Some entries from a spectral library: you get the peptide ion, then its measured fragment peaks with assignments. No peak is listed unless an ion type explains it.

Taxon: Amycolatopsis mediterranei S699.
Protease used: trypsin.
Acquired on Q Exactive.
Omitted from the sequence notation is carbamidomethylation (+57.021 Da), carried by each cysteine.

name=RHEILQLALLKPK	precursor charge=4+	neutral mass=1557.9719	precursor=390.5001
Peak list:
129.102 Th / 10000 y1-18
147.112 Th / 1239 y1
226.155 Th / 2822 y2-18
242.149 Th / 947 internal LQ
242.187 Th / 1377 internal LK
244.165 Th / 8422 y2
268.649 Th / 1101 b4^2
294.169 Th / 1307 b2
325.194 Th / 3228 b5^2
372.261 Th / 3285 y3
423.210 Th / 3678 b3
445.763 Th / 1577 b7^2
485.345 Th / 3183 y4
536.297 Th / 6373 b4
598.429 Th / 3535 y5
649.374 Th / 6033 b5
777.436 Th / 4619 b6
Certainty: 99%